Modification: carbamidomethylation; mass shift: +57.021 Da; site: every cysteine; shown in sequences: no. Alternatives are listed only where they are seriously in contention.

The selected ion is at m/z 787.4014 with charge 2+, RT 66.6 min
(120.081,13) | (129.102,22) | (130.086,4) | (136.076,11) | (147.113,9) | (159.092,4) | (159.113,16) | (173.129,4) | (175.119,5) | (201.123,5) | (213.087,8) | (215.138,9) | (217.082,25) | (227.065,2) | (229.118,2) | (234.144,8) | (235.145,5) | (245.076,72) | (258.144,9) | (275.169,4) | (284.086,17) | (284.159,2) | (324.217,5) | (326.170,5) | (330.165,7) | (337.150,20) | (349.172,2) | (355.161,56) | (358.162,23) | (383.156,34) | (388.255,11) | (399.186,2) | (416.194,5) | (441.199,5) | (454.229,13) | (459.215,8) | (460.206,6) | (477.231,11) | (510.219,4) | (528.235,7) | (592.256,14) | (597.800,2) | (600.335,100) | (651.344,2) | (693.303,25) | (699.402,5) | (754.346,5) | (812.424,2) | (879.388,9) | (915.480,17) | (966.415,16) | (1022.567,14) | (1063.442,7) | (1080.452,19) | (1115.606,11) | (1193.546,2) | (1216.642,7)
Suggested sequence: DEITSIESVPDLQK
ID confidence: 99%
Mods: none; Elemental formula: C67H112N16O27; Precursor error: -0.0 ppm; Explained intensity: 54%; Cleavages seen: 9 of 13; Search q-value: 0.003; Termini: one end was not made by the enzyme; Residues the ladder does not order: D1-E2, S5-I6, E7-S8, P10-D11
Ion assignments:
(120.081,13) = ? | (129.102,22) = y1-H2O | (130.086,4) = y1-NH3 | (136.076,11) = ? | (147.113,9) = y1 | (159.092,4) = ? | (159.113,16) = ? | (173.129,4) = int. SI-CO | (175.119,5) = ? | (201.123,5) = int. SI | (213.087,8) = int. PD | (215.138,9) = int. IT | (217.082,25) = a2 | (227.065,2) = b2-H2O | (229.118,2) = int. DL | (234.144,8) = ? | (235.145,5) = ? | (245.076,72) = b2 | (258.144,9) = y2-NH3 | (275.169,4) = y2 | (284.086,17) = ? | (284.159,2) = int. SVP | (324.217,5) = ? | (326.170,5) = int. PDL | (330.165,7) = a3 | (337.150,20) = ? | (349.172,2) = ? | (355.161,56) = ? | (358.162,23) = b3 | (383.156,34) = ? | (388.255,11) = y3 | (399.186,2) = int. SVPD | (416.194,5) = ? | (441.199,5) = b4-H2O | (454.229,13) = int. PDLQ | (459.215,8) = b4 | (460.206,6) = ? | (477.231,11) = ? | (510.219,4) = ? | (528.235,7) = b5-H2O | (592.256,14) = ? | (597.800,2) = ? | (600.335,100) = y5 | (651.344,2) = ? | (693.303,25) = ? | (699.402,5) = y6 | (754.346,5) = ? | (812.424,2) = ? | (879.388,9) = ? | (915.480,17) = y8 | (966.415,16) = ? | (1022.567,14) = ? | (1063.442,7) = ? | (1080.452,19) = ? | (1115.606,11) = y10 | (1193.546,2) = ? | (1216.642,7) = y11

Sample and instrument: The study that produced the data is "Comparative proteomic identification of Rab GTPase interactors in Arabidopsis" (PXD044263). Sample species: Arabidopsis thaliana. Sample conditions: strain: Col-0; material: roots; treatment: naphthyl acetic acid; dose: 5 µM; time: 3 days after treatment (17 days growth); medium: 0.3x Murashige and Skoog, 1% sucrose, liquid; extract: anti-GFP co-immunoprecipitation of crosslinked microsomes. The digesting enzyme was trypsin. Spectra from Q Exactive.